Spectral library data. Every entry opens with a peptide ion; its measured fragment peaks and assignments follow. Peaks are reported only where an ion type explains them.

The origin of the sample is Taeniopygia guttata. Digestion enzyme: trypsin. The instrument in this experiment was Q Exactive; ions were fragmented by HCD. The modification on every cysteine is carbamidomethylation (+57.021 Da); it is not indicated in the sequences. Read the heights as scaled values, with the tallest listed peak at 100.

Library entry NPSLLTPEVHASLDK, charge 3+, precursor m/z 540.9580
129.103/55 y1-H2O
130.086/45 y1-NH3
147.113/78 y1
157.097/17 PS-CO internal
167.081/10 PS-H2O internal
173.129/46 SL-CO internal
184.108/20 a2
185.093/16 PS internal
187.144/21 LT-CO internal
195.076/66 b2-NH3
199.108/16 TP internal
199.180/16 LL-CO internal
201.124/38 SL internal
212.102/60 b2
215.139/48 LT internal
227.102/22 PE internal
227.176/40 LL internal
262.140/20 y2
281.123/23 b3-H2O
282.109/19 b3-NH3
299.134/16 b3
328.221/11 LLT internal
462.253/19 y4
498.260/12 y9 2+
533.292/48 y5
670.350/64 y6
769.418/16 y7
898.454/24 y8
995.513/100 y9
1096.559/15 y10
Estimated confidence: 0.99